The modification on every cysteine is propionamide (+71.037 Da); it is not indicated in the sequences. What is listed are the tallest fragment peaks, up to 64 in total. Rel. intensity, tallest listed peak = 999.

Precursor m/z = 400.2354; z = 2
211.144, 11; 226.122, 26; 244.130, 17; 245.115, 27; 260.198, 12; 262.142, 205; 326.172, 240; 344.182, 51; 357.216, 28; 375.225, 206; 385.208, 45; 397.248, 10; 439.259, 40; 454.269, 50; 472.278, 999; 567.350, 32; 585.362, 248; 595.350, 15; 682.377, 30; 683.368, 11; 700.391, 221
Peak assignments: y2 +DK 262.14, y3 +L 375.23, y4 +P 472.28, y5 +I 585.36, y6 +D 700.39, y2-H2O 244.13, y2-NH3 245.12, y3-H2O 357.22, y4-H2O 454.27, y5-H2O 567.35, y6-H2O 682.38, y6-NH3 683.37, int IP 211.14, int DIP 326.17, int DIPL 439.26
Likeliest peptide: VDIPLDK (confidence 99%)
Modified residues: none | Error: +9.4 ppm | Intensity explained: 94% | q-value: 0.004 | Protein: Large ribosomal subunit protein eL27 (RPL27, P61353) | Location: 87-93 | Protein's organism: Homo sapiens | Precursor neutral mass: 798.456 Da | Cleavage: one end was not made by the enzyme

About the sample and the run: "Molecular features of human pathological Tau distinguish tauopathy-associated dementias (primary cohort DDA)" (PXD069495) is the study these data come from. The sample was prepared from Homo sapiens. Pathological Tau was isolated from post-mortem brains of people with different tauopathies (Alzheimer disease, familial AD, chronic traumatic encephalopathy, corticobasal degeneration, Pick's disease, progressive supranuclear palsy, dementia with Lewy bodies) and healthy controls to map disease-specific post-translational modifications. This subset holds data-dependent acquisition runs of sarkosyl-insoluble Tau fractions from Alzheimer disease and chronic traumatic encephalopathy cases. Digest: trypsin. MS instrument: timsTOF Pro.